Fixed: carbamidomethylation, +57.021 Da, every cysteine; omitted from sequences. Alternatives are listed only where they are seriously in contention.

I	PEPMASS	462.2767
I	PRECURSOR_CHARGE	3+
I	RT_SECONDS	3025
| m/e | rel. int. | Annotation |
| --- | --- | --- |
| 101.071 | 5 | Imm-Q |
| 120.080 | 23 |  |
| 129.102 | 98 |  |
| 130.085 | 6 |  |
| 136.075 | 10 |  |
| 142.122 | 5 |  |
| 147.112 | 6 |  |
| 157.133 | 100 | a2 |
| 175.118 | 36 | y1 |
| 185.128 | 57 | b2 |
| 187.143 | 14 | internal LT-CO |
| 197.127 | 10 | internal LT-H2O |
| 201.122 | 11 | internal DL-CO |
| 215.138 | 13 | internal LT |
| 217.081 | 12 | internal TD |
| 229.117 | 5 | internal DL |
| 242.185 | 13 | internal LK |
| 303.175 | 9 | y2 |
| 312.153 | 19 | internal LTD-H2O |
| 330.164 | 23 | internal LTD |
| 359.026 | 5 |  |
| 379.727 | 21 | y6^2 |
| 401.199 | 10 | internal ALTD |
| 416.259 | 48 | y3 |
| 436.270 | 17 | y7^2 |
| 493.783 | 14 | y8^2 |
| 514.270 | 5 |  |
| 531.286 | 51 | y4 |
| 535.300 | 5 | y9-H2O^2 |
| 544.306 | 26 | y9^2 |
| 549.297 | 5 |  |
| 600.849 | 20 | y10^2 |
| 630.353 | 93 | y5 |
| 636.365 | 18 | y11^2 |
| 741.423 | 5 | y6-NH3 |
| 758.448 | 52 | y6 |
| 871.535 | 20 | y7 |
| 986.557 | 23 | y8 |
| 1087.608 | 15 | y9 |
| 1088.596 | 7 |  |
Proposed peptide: LALTDLKVDIQR, 0.99
PTMs: none; Elemental formula: C61H109N17O19; Theoretical neutral mass: 1383.8086 Da; Share of listed intensity explained: 82%; Cleavages seen: 11 of 11; From protein: Large ribosomal subunit protein eL14 domain-containing protein (PTTT1_LOCUS45614, A0A8J9SEM6); Residues: 57-68; Observed mass: 1383.808 Da; Order taken from the database: none

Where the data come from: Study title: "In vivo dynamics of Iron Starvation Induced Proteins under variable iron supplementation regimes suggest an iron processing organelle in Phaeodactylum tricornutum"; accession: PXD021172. The sample was sourced from Phaeodactylum tricornutum. Recorded for this sample: material: cells. Cleaved with trypsin. MS instrument: Q Exactive Plus.